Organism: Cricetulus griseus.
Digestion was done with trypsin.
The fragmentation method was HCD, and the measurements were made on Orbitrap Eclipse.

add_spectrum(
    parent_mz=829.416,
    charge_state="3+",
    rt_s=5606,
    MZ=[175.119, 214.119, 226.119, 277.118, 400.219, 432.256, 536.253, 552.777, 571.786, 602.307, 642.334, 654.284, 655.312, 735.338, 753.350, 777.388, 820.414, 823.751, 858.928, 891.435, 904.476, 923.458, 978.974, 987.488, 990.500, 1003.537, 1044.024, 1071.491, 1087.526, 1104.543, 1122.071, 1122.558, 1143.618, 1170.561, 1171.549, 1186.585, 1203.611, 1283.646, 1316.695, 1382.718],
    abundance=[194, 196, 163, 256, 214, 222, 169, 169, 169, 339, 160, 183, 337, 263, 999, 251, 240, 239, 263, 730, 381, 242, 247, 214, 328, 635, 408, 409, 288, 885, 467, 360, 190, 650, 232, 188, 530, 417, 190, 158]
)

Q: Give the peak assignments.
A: 175.119 y1, 432.256 y3, 777.388 y6, 891.435 y7, 990.500 y8, 1104.543 y9, 552.777 y9^2, 1203.611 y10, 602.307 y10^2, 1316.695 y11, 858.928 y15^2, 923.458 y16^2, 987.488 y17^2, 1044.024 y18^2, 1122.071 y20^2, 400.219 b4, 1071.491 b10, 536.253 b10^2, 1170.561 b11, 1283.646 b12, 642.334 b12^2, 1382.718 b13, 1087.526 y9-NH3, 1186.585 y10-NH3, 978.974 y17-NH3^2, 226.119 b2-H2O, 823.751 precursor-NH3^3, 214.119 internal VN

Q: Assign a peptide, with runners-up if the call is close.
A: DKGVLQEGEDVLVNVNMVDKER (confidence 0.90)